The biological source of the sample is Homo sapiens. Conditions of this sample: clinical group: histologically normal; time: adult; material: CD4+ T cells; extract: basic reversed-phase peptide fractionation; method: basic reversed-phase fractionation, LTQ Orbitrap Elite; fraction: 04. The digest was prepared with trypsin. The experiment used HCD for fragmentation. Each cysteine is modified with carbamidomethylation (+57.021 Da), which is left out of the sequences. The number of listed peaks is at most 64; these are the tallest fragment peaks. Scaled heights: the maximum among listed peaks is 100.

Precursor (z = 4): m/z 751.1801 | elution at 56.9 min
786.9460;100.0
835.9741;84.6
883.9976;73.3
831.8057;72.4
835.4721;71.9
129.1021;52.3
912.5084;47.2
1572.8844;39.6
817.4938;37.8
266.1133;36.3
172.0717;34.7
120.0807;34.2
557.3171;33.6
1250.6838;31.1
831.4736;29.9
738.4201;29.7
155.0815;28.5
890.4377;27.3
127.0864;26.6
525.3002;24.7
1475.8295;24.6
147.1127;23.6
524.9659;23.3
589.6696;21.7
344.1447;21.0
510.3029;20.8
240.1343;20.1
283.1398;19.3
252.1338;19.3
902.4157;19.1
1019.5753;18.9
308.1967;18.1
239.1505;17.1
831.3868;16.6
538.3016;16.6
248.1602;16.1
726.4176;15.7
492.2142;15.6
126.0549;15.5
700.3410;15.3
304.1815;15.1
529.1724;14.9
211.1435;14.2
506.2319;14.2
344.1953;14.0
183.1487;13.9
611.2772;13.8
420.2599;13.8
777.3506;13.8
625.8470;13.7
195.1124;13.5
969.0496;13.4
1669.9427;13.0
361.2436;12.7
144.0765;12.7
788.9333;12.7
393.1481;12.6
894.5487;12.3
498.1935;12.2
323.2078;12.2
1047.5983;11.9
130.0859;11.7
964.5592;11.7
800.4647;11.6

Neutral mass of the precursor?
Neutral mass = 4 × (m/z − 1.00728) = 3000.691 Da.

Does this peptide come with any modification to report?
Modified: yes (carbamylation on the N-terminus).

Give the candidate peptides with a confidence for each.
(carb)-QKPLPPLFTLGPPPPKPNRPPNVDLTK
Match probability: 99%
Close rivals: n/a

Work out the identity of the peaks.
120.0807 (Imm-F) | 127.0864 (internal GP-CO) | 129.1021 (y1-H2O) | 130.0859 (y1-NH3) | 144.0765 (a1) | 147.1127 (y1) | 155.0815 (internal GP) | 172.0717 (b1) | 183.1487 (internal PL-CO) | 195.1124 (internal PP) | 211.1435 (internal PL) | 248.1602 (y2) | 252.1338 (internal GPP) | 283.1398 (b2-NH3) | 304.1815 (b5^2) | 308.1967 (internal PLP) | 323.2078 (internal PPK) | 344.1953 (b6-NH3^2) | 361.2436 (y3) | 420.2599 (internal PPPK) | 510.3029 (b4) | 524.9659 (y14^3) | 525.3002 (y14^3 M+1) | 557.3171 (y15^3) | 589.6696 (y16^3) | 625.8470 (y11^2) | 738.4201 (y13^2) | 786.9460 (y14^2) | 800.4647 (b7-NH3) | 817.4938 (b7) | 831.4736 (y23^3) | 831.8057 (y23^3 M+1) | 835.4721 (y15^2) | 835.9741 (y15^2 M+1) | 883.9976 (y16^2) | 912.5084 (y17^2) | 964.5592 (b8) | 969.0496 (y18^2) | 1019.5753 (y19^2) | 1047.5983 (b9-H2O) | 1250.6838 (y11) | 1475.8295 (y13) | 1572.8844 (y14) | 1669.9427 (y15)